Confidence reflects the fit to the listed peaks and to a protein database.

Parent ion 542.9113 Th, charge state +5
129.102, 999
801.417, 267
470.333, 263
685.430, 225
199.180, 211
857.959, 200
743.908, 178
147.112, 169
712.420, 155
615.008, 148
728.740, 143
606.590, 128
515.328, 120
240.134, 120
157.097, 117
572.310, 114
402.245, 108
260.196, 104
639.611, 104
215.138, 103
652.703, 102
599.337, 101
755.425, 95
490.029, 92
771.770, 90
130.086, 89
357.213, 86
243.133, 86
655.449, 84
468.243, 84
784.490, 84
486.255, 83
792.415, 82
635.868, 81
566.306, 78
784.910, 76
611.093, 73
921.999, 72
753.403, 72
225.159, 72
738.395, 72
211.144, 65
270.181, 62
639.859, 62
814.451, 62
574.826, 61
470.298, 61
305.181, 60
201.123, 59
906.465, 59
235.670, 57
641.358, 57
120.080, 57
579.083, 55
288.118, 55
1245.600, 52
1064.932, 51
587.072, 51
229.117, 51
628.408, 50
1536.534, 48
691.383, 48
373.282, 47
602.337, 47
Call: (carb)-LIEKLDIKLDSEDKDKEGKPLLK, near certain, 99%
Modified residues: carbamylation on the N-terminus
Chemical formula: C120H208N30O40
Calculated mass: 2709.5164 Da
Mass error: +1.4 ppm
Bonds covered: 15 of 22
Protein: Elongation factor 2 (EEF2, P13639)
Species: Homo sapiens
Order not shown by the fragments: E3-K4, L5-D6, S11-E12, D13-K16, G18-K19
Peak identities: 147.112 = y1 | 260.196 = y2 | 373.282 = y3 | 470.333 = y4 | 235.670 = y4(2+) | 655.449 = y6 | 784.490 = y7 | 635.868 = y11(2+) | 743.908 = y13(2+) | 801.417 = y14(2+) | 857.959 = y15(2+) | 572.310 = y15(3+) | 921.999 = y16(2+) | 615.008 = y16(3+) | 652.703 = y17(3+) | 728.740 = y19(3+) | 814.451 = y21(3+) | 157.097 = b1 | 270.181 = b2 | 755.425 = b6 | 130.086 = y1-NH3 | 691.383 = y12-H2O(2+) | 792.415 = y14-H2O(2+) | 738.395 = b6-NH3 | 129.102 = a1 | 201.123 = internal LD-CO | 211.144 = internal PL | 215.138 = internal IE-CO | 229.117 = internal LD | 243.133 = internal IE | 357.213 = internal KLD | 470.298 = internal KLDI | 486.255 = internal EKLD

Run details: organism=Homo sapiens. Recorded for this sample: clinical group: histologically normal; time: fetal; material: testis; extract: basic reversed-phase peptide fractionation; method: basic reversed-phase fractionation, LTQ Orbitrap Elite; fraction: 27. Digestion of the proteins employed trypsin. Fragmentation: HCD.